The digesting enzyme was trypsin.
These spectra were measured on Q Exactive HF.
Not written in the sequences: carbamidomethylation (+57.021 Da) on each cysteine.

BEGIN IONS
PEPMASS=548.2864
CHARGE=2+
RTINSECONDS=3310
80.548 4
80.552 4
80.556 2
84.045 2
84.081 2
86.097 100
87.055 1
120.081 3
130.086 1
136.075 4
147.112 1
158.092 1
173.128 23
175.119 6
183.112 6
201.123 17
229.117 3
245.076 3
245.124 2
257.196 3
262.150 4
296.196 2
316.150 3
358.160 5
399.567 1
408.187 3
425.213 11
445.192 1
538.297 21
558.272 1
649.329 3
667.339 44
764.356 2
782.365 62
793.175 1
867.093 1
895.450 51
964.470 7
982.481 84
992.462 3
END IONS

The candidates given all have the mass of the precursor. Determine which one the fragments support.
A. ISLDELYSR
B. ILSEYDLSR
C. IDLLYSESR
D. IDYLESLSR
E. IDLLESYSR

Select A (ISLDELYSR).

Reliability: very high
Explained peaks:
175.119	y1 +R
262.150	y2 +S
425.213	y3 +Y
538.297	y4 +L
667.339	y5 +E
782.365	y6 +D
895.450	y7 +L
982.481	y8 +S
201.123	b2 +IS
558.272	b5 +LDE
158.092	y1-NH3
245.124	y2-NH3
408.187	y3-NH3
649.329	y5-H2O
764.356	y6-H2O
964.470	y8-H2O
183.112	b2-H2O
296.196	b3-H2O
173.128	a2
229.117	LD internal
245.076	DE internal
316.150	SLD internal
358.160	LDE internal
445.192	SLDE internal
84.045	Imm-E-H2O
86.097	Imm-L/I
136.075	Imm-Y